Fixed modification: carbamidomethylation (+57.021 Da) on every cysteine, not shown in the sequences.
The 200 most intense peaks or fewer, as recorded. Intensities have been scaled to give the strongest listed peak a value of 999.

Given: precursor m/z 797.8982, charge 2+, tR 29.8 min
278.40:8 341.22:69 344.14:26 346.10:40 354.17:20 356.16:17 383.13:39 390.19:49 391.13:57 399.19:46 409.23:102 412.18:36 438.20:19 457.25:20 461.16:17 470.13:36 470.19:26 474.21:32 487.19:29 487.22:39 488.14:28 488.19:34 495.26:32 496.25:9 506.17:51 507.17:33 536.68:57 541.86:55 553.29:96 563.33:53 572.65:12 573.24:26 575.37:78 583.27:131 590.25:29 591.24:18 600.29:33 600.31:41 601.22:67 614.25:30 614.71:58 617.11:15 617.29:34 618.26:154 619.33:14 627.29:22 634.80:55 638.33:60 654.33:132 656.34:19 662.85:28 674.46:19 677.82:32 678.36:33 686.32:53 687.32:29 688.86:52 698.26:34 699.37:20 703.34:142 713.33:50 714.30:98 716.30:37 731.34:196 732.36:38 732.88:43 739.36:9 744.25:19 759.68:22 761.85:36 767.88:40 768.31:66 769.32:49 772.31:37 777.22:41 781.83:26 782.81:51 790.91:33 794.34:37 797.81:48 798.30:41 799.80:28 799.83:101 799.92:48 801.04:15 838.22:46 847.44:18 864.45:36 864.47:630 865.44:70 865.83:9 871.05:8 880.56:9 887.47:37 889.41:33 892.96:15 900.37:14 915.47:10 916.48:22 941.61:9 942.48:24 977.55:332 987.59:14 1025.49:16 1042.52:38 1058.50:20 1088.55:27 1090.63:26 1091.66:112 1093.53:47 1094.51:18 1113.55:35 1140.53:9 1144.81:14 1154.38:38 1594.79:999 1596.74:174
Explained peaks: 391.13: b4, 409.23: y3, 488.14: b5-17, 553.29: y5, 601.22: b6-17, 618.26: b6, 654.33: y6, 713.33: b7-18, 731.34: b7, 847.44: y8-17, 864.47: y8, 977.55: y9, 1025.49: b10-17, 1042.52: b10, 1090.63: y10, 1594.79: prec
Suggested sequence: MSGDNILPITGSPHR, 0.99
Molecular formula: C67H111N21O22S | Precursor error: -7.2 ppm | Observed mass: 1593.782 Da | Stretches of unproven order: M1-D4, P8-I9, G11-S12, P13-R15

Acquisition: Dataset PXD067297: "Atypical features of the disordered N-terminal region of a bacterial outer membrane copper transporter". Species of origin: Caulobacter vibrioides NA1000. The sample: strain: NA1000; medium: PYE. The digestion used trypsin. Note that the instrument was timsTOF Pro.